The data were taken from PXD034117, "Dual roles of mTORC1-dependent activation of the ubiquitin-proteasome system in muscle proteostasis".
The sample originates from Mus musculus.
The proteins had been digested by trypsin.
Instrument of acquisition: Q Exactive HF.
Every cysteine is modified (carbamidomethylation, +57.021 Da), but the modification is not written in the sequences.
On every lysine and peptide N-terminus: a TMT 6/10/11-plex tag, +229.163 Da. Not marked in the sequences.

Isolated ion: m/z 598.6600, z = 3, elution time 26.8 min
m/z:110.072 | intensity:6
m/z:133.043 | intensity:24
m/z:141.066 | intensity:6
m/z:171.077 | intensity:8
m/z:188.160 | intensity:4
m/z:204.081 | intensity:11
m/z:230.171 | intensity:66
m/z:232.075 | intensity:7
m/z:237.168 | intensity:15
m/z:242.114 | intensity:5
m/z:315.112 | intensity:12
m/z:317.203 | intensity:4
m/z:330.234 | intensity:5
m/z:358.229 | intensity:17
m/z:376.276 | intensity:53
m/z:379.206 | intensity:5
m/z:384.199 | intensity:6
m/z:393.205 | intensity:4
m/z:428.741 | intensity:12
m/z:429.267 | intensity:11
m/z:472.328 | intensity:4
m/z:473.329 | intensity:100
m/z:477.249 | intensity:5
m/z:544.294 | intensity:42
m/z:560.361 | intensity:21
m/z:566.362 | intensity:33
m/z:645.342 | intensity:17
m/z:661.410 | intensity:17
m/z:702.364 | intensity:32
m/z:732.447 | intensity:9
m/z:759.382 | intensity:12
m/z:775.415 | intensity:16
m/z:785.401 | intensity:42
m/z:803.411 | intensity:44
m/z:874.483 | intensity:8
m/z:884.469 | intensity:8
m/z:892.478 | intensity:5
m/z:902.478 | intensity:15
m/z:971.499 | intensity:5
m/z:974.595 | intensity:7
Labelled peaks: 473.329 y(2), 230.171 tag ion, 376.276 y(1), 803.411 b(6), 544.294 b(3), 785.401 b(6)-18, 702.364 b(5), 133.043 Imm-C(cam), 560.361 y(3), 645.342 b(4), 661.410 y(4), 358.229 b(1), 775.415 a(6), 237.168 y(2)^2, 902.478 b(7), 429.267 b(2), 204.081 internal CA-28, 732.447 y(5), 874.483 a(7), 884.469 b(7)-18, 232.075 internal CA, 330.234 a(1), 892.478 y(6)
Top hit: QADTGTVCATSPK (confidence 0.90)
Formula: C69[13C]8H130N18[15N]2O26S
Monoisotopic mass: 1792.9395 Da
Error: +10.4 ppm
Intensity explained: 81%
Cleavages seen: 12 of 12
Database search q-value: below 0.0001
Taxon: Mus musculus
Measured neutral mass: 1792.958 Da
Residues the ladder does not order: none